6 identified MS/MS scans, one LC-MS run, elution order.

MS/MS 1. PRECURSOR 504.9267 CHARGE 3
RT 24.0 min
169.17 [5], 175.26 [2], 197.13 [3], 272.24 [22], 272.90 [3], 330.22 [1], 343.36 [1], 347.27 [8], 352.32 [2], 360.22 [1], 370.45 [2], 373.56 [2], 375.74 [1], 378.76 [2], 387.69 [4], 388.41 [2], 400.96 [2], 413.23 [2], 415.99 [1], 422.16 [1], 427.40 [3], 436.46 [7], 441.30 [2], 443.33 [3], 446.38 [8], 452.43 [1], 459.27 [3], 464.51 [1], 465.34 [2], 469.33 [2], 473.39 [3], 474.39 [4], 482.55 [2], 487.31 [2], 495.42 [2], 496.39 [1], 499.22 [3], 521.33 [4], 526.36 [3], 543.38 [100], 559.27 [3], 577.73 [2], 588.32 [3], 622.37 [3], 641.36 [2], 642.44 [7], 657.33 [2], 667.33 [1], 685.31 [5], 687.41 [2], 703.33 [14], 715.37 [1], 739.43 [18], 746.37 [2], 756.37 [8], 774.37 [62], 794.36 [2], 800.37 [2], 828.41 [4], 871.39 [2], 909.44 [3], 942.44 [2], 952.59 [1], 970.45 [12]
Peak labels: 175.26 -> y1 | 272.24 -> y5++ | 347.27 -> y3 | 352.32 -> b7++ | 370.45 -> y7++ | 387.69 -> b8++ | 436.46 -> b9++ | 446.38 -> y4 | 459.27 -> b5 | 526.36 -> y5-NH3 | 543.38 -> y5 | 588.32 -> b6 | 642.44 -> y6 | 685.31 -> b7-H2O | 703.33 -> b7 | 739.43 -> y7 | 756.37 -> b8-H2O | 774.37 -> b8 | 871.39 -> b9 | 970.45 -> b10
Possible peptides:
1. SKGADEDAPVPVTAR, 0.99

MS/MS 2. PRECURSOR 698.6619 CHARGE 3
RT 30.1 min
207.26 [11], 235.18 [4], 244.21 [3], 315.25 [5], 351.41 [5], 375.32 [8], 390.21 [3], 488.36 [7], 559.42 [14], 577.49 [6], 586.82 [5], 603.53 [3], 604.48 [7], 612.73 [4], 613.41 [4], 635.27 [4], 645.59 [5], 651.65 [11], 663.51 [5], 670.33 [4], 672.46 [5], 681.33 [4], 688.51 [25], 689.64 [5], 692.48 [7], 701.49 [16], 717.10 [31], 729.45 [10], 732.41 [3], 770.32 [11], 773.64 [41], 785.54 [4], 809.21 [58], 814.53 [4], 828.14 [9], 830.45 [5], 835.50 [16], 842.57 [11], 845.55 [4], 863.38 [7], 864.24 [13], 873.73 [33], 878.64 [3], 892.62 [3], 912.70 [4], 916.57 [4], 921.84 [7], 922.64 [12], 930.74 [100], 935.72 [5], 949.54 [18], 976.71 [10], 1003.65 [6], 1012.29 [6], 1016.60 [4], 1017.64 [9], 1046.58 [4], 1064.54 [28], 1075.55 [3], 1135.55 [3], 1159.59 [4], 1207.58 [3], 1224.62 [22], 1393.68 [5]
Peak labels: 207.26 -> a2 | 235.18 -> b2 | 351.41 -> y6++ | 559.42 -> b10-H2O++ | 586.82 -> y10++ | 604.48 -> y5 | 651.65 -> y11++ | 688.51 -> b12-H2O++ | 701.49 -> y6 | 717.10 -> y12++ | 773.64 -> y13++ | 809.21 -> y14++ | 830.45 -> y7 | 873.73 -> y15++ | 922.64 -> b8 | 930.74 -> y16++ | 1012.29 -> y17++ | 1016.60 -> y9 | 1135.55 -> b10 | 1393.68 -> b12
Possible peptides:
1. AYNEALMERGEEPFANPR, 0.99

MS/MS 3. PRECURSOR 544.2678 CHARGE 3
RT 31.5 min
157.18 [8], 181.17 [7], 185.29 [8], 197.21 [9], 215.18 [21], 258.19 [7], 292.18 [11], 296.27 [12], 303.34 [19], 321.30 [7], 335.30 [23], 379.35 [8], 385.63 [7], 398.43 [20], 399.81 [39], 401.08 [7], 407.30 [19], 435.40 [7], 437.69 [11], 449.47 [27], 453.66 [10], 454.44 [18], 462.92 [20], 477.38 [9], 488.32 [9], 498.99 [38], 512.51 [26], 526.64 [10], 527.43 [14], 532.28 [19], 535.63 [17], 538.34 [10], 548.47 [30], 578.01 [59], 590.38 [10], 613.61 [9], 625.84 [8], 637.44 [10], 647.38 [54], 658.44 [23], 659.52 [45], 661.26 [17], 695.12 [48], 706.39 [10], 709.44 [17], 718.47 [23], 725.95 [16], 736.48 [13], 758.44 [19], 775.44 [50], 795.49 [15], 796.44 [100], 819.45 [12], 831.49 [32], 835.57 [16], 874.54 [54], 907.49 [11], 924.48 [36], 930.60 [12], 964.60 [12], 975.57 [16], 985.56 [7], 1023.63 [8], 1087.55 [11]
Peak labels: 157.18 -> y1-H2O | 215.18 -> a2 | 385.63 -> y10+++ | 398.43 -> y7++ | 401.08 -> y3 | 462.92 -> y8++ | 477.38 -> b4 | 488.32 -> y4 | 512.51 -> y9++ | 538.34 -> prec-H2O+++ | 578.01 -> y10++ | 658.44 -> y6 | 659.52 -> y11++ | 695.12 -> y12++ | 795.49 -> y7 | 924.48 -> y8 | 1023.63 -> y9
Possible peptides:
1. ELAYMVEHGLSPER, 0.99

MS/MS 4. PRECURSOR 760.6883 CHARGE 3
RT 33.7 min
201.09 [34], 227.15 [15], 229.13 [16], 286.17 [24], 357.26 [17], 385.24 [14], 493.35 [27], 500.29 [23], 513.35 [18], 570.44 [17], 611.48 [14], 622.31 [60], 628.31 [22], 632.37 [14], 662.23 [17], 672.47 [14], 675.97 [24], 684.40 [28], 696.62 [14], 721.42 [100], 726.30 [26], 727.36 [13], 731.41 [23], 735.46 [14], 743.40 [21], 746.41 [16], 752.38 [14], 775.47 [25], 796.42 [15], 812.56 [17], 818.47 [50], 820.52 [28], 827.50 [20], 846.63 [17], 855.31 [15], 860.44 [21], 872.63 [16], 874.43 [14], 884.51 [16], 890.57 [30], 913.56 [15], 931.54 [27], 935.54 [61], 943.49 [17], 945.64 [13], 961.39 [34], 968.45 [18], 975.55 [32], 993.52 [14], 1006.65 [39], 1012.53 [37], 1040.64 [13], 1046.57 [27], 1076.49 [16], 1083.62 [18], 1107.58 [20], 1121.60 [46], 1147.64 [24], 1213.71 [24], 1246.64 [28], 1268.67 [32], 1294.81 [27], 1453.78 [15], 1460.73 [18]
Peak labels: 201.09 -> a2 | 229.13 -> b2 | 286.17 -> b3 | 357.26 -> a4 | 385.24 -> b4 | 493.35 -> y5 | 500.29 -> b5 | 622.31 -> y6 | 721.42 -> y7 | 726.30 -> b7 | 820.52 -> y8 | 827.50 -> b8 | 884.51 -> b9 | 935.54 -> y9 | 1006.65 -> y10 | 1012.53 -> b10 | 1121.60 -> y11 | 1268.67 -> y12 | 1453.78 -> y14 | 1460.73 -> b14
Possible peptides:
1. DIGVDPETGQFDADVVETGTSK, 0.99

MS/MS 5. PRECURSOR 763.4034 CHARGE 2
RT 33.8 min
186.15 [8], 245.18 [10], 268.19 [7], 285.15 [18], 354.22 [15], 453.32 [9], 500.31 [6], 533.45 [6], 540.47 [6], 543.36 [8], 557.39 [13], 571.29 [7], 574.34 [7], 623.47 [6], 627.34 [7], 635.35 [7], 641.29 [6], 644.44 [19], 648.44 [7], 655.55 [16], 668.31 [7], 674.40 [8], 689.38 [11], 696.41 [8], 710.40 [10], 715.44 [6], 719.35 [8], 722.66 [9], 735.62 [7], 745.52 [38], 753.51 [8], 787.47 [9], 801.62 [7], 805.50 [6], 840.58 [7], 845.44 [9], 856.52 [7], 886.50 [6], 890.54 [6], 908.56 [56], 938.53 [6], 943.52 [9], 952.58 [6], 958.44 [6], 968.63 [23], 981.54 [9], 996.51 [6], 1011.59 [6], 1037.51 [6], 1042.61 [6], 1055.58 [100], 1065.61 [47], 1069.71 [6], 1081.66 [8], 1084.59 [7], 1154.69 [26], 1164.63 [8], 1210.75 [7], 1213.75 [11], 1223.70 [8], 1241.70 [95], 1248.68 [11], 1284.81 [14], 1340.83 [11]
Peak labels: 186.15 -> b2 | 268.19 -> b3-NH3 | 285.15 -> b3 | 354.22 -> b4-H2O | 453.32 -> b5-H2O | 557.39 -> y5 | 627.34 -> y6-NH3 | 644.44 -> y6 | 745.52 -> y7 | 753.51 -> a7 | 890.54 -> y8-H2O | 908.56 -> y8 | 952.58 -> b9-NH3 | 1037.51 -> y9-H2O | 1055.58 -> y9 | 1154.69 -> y10 | 1210.75 -> a12 | 1223.70 -> y11-H2O | 1241.70 -> y11 | 1340.83 -> y12
Possible peptides:
1. NAVSVFYTSPTAIR, 0.99

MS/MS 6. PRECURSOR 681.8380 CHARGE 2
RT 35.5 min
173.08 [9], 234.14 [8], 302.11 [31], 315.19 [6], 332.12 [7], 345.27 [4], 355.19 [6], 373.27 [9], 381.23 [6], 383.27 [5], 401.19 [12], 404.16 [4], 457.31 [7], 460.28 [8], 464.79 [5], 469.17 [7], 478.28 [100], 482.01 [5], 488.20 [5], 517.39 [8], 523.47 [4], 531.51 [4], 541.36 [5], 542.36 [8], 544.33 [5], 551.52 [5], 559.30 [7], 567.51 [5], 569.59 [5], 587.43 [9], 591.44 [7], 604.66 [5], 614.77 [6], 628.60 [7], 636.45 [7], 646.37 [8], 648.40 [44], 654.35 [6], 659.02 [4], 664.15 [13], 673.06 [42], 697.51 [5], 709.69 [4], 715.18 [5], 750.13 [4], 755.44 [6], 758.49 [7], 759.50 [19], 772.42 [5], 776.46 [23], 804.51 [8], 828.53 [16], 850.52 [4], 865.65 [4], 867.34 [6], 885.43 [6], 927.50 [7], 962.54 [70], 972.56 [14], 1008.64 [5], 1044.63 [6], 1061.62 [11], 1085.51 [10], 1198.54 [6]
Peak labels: 173.08 -> b2 | 234.14 -> y2 | 302.11 -> b3 | 373.27 -> a4 | 381.23 -> y3 | 383.27 -> b4-H2O | 401.19 -> b4 | 460.28 -> y4-H2O | 478.28 -> y4 | 531.51 -> y9++ | 559.30 -> a5 | 591.44 -> y5 | 648.40 -> y6 | 673.06 -> prec-H2O++ | 715.18 -> b6 | 758.49 -> y7-H2O | 759.50 -> y7-NH3 | 772.42 -> b7 | 776.46 -> y7 | 867.34 -> b8-H2O | 885.43 -> b8 | 962.54 -> y8 | 1044.63 -> y9-NH3 | 1061.62 -> y9 | 1198.54 -> b11-H2O
Possible peptides:
1. GDEVWQGIPFSK, 0.99

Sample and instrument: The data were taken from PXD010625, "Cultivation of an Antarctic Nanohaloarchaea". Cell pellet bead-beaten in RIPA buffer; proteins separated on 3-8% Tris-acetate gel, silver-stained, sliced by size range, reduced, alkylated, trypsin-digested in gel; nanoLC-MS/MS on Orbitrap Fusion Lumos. Recorded for this sample: run type: fraction series; organism: Candidatus Nanohaloarchaeum antarcticus with Halorubrum lacusprofundi (enrichment co-culture); material: cells (whole cell protein extract); extract: SDS-PAGE gel slice, in-gel trypsin digest; fraction: gel slice 95-175 kDa. Proteins were proteolysed with trypsin. Analysis was carried out on Orbitrap Fusion Lumos. The fragment scans are low resolution (about ±0.5 m/z).